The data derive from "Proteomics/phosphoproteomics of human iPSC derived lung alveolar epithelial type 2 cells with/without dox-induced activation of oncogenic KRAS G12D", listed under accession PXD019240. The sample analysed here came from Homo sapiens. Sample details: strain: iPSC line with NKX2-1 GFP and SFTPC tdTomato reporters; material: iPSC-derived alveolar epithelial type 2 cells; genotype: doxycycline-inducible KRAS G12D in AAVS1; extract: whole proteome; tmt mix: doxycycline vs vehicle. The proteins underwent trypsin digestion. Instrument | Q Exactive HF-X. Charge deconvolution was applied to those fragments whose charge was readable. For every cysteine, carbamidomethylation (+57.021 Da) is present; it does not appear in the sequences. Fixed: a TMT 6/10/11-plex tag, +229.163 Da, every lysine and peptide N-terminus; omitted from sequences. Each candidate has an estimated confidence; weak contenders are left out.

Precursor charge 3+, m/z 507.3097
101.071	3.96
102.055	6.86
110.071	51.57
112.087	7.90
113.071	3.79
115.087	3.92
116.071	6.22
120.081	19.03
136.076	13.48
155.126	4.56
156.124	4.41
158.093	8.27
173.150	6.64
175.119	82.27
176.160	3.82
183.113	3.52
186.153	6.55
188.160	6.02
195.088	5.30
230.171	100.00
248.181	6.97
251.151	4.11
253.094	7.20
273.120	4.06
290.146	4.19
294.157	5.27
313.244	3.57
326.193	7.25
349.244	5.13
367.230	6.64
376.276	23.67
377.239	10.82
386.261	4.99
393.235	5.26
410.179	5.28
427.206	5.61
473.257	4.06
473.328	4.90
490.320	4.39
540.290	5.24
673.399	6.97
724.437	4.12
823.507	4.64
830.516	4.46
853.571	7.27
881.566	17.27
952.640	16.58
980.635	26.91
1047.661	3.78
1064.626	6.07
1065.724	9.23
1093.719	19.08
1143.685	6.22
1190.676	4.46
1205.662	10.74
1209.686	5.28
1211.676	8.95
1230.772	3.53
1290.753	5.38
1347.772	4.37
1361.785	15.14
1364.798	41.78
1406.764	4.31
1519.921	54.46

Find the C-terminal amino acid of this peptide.
Arginine (R).

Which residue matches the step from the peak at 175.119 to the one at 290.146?
The observed gap, 115.027, agrees with the residue mass of aspartate (D), 115.027.

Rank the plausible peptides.
* FFKVLHDR - very high

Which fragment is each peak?
- 110.071: immonium H
- 112.087: immonium R-NH3
- 120.081: immonium F
- 158.093: y1-NH3
- 175.119: y1
- 230.171: intact tag
- 273.120: y2-NH3
- 290.146: y2
- 349.244: a1
- 377.239: b1
- 410.179: y3-NH3
- 427.206: y3
- 540.290: y4
- 853.571: a3
- 881.566: b3
- 952.640: a4
- 980.635: b4
- 1065.724: a5
- 1093.719: b5
- 1143.685: y7
- 1230.772: b6
- 1519.921: parent

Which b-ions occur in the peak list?
b1, b3, b4, b5 and b6.

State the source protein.
Inositol 1,4,5-trisphosphate-gated calcium channel ITPR3 (ITPR3, Q14573), residues 1785 to 1792.

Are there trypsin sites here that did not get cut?
Yes, 1; the enzyme did not cut after K3.

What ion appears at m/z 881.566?
m/z 881.566 corresponds to b3, i.e. the first 3 residues (FFK), charge 1+.